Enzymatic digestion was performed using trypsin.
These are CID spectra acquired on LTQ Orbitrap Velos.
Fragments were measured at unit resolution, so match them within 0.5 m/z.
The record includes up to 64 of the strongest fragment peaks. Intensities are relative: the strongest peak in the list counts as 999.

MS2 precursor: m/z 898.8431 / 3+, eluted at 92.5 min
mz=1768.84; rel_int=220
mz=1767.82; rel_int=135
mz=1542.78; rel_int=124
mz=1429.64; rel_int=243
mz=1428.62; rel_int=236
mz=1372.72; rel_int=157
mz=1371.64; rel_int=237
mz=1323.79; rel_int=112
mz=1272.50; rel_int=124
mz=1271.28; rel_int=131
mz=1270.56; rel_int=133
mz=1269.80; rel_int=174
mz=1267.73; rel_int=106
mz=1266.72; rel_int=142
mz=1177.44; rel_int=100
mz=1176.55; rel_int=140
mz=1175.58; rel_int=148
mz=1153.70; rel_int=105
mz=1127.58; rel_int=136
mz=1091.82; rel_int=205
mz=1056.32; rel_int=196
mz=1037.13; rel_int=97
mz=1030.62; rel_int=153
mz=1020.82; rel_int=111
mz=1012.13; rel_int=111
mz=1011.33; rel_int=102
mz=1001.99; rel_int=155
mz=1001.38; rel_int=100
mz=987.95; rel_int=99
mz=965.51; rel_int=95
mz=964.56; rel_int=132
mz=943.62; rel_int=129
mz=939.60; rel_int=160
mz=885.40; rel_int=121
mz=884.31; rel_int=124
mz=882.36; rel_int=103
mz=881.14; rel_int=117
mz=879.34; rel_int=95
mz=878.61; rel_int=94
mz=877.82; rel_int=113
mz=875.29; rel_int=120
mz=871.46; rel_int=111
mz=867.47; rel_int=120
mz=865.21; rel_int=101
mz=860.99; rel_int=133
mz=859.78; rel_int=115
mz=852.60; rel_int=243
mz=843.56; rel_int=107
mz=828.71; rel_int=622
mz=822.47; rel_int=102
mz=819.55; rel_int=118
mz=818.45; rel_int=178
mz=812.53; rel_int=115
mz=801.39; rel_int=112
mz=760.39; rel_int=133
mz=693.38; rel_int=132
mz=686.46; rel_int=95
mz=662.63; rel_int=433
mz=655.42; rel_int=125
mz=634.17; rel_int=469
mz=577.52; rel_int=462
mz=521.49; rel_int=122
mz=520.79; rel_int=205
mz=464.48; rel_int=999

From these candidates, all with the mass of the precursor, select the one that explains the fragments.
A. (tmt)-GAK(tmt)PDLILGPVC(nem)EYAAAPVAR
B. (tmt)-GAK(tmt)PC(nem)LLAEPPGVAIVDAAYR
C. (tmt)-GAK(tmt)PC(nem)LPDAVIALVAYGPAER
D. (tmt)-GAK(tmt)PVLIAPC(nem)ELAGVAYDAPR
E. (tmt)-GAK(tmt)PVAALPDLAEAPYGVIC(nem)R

Option A: (tmt)-GAK(tmt)PDLILGPVC(nem)EYAAAPVAR. A count of matched b and y ions gives 22 for A, 10 for B, 6 for C, 4 for D and 3 for E.

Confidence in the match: near certain, 99%
Explained peaks:
b5^2+ 464.48
b6^2+ 520.79
b7^2+ 577.52
b8^2+ 634.17
y7 655.42
b9^2+ 662.63
y12^2+ 686.46
b11^2+ 760.39
y8-NH3 801.39
b4 812.53
y8 818.45
y8 13C 819.55
y16^2+ 884.31
b14^2+ 1020.82
b15^2+ 1056.32
b16^2+ 1091.82
b17^2+ 1127.58
b7 1153.70
y10 or b18^2+ 1175.58
b8 1266.72
b8 13C 1267.73
b9 1323.79
y12 1371.64
y12 13C 1372.72
y13 1428.62
y13 13C 1429.64
y16 1767.82